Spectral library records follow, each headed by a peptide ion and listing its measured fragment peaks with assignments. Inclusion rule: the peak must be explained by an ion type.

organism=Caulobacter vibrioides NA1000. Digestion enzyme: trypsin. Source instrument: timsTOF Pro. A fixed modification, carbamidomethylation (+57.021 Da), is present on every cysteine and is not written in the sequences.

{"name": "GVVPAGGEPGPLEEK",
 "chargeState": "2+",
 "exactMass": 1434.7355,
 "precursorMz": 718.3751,
 "x": [412.18,538.30,667.34,769.41,1012.49,1083.53,1180.58,1279.65],
 "rel_int": [7,1,1,9,6,3,100,12],
 "annotation": ["internal-PAGGE","b7+","b8+","y7+","y10+","y11+","y12+","y13+"]}
Confidence: 99%

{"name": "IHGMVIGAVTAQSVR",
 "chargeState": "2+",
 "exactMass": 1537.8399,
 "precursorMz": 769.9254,
 "x": [439.21,489.28,538.27,651.36,760.43,888.48,1001.57,1288.71,1425.75,1538.85],
 "rel_int": [10,2,16,19,4,18,15,3,29,100],
 "annotation": ["b4+","y4+","b5+","b6+","y7+","y9+","y10+","y13+","y14+","parent+"]}
Confidence: 99%

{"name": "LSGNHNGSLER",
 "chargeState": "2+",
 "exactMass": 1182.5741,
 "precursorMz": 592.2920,
 "x": [406.70,561.30,675.34,812.40,880.42,926.44,966.44,983.47,1070.49,1183.58],
 "rel_int": [3,3,10,2,1,3,2,3,11,100],
 "annotation": ["y7++","y5+","y6+","y7+","b9+","y8+","y9-NH3+","y9+","y10+","parent+"]}
Confidence: 99%